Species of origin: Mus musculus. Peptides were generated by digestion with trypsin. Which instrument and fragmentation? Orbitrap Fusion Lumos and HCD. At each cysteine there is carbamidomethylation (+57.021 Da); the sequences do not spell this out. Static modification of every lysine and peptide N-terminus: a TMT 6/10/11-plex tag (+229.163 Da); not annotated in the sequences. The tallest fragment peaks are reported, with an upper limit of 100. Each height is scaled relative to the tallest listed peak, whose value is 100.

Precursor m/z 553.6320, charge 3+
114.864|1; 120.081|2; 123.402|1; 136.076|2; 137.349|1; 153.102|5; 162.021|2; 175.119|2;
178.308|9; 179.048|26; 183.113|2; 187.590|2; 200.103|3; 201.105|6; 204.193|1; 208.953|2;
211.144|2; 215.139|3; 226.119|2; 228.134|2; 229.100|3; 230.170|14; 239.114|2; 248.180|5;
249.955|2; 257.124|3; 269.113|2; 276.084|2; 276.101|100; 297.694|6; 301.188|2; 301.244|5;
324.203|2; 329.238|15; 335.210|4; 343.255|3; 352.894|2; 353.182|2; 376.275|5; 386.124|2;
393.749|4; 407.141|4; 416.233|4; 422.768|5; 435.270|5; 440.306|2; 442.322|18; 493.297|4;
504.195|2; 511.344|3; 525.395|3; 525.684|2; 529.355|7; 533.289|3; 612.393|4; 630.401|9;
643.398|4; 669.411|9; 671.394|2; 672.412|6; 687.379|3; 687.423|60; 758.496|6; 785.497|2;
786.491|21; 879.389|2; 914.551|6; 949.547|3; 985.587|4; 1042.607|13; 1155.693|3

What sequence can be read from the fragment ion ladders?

The 3+ precursor at m/z 553.6320 corresponds to a neutral mass of 1657.874 Da.

Start at 19.018 (water plus a proton) and follow the y series from the C-terminus:
y1 179.048: +160.030 = C(+57.02)
y2 276.101: +97.053 = P
y3 407.141: +131.040 = M
y4 504.195: +97.054 = P
Remainder from the last y ion to MH+: 1154.69 = a gap of unknown composition

The b series goes from the N-terminus, and its starting value is a proton (1.007):
b1 329.238: +328.231 = V with the terminal +229.16
b2 442.322: +113.084 = L/I
b3 529.355: +87.033 = S
b4 630.401: +101.046 = T
b5 687.423: +57.022 = G
b6 786.491: +99.068 = V
b7 914.551: +128.060 = Q
b8 985.587: +71.036 = A
b9 1042.607: +57.020 = G
b10 1155.693: +113.086 = L/I

Assigned peptide VISTGVQAGIPMPC, theoretical mass 1657.873 Da. These steps cannot tell L from I.

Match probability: 99%
Fragment assignments: y1+ at 179.048; int QA at 200.103; int PM-CO at 201.105; int IP at 211.144; int VQ at 228.134; int PM at 229.100; whole tag at 230.170; int QAG at 257.124; y2+ at 276.101; a1+ at 301.244; b1+ at 329.238; y3+ at 407.141; b2+ at 442.322; y4+ at 504.195; b3-H2O+ at 511.344; b3+ at 529.355; b4-H2O+ at 612.393; b4+ at 630.401; b5-H2O+ at 669.411; b5+ at 687.423; a6+ at 758.496; b6+ at 786.491; b7+ at 914.551; b8+ at 985.587; b9+ at 1042.607; b10+ at 1155.693